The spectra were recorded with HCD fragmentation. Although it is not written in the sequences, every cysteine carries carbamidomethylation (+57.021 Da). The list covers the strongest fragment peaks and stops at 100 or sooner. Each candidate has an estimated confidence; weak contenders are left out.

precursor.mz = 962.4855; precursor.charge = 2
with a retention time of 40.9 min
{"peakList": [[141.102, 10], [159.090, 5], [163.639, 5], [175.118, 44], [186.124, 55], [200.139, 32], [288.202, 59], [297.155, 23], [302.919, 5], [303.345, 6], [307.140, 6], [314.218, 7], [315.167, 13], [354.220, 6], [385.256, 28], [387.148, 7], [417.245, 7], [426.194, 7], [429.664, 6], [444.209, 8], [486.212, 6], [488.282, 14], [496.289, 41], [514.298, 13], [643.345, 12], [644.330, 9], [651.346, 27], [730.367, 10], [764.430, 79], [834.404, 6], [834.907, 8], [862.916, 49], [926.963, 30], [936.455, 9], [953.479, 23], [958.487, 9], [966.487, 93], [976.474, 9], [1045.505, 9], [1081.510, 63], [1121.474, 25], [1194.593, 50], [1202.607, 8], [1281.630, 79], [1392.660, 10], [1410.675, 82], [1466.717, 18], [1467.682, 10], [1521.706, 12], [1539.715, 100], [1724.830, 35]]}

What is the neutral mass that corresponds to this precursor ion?
It comes to 1922.956 Da, via (m/z − 1.00728) × 2.

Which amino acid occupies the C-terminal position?
Arginine [R].

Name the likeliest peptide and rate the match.
AKGKEESLDSDLYAELR
Match confidence: firm
Alternatives: none in contention

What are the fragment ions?
175.118 = y1 | 186.124 = internal-KG | 200.139 = b2 | 288.202 = y2 | 297.155 = internal-GKE-H2O | 314.218 = internal-KGK | 315.167 = internal-GKE | 385.256 = b4 | 417.245 = y3 | 444.209 = internal-GKEE | 488.282 = y4 | 496.289 = b5-H2O | 514.298 = b5 | 643.345 = b6 | 651.346 = y5 | 730.367 = b7 | 764.430 = y6 | 834.404 = y14^2+ | 834.907 = y14^2+ 13C | 862.916 = y15^2+ | 926.963 = y16^2+ | 953.479 = p-H2O^2+ | 958.487 = b9 | 966.487 = y8 | 1045.505 = b10 | 1081.510 = y9 | 1194.593 = y10 | 1281.630 = y11 | 1392.660 = y12-H2O | 1410.675 = y12 | 1521.706 = y13-H2O | 1539.715 = y13 | 1724.830 = y15

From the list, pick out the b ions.
b2, b4, b5, b6, b7, b9 and b10.

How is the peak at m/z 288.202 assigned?
The annotation at m/z 288.202 is y2, which stands for the last 2 residues (LR), charge 1+.

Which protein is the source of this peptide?
Platelet basic protein (PPBP, P02775), residues 46 to 62.

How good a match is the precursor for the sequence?
The theoretical m/z is 962.4865, which gives an error of -1.1 ppm.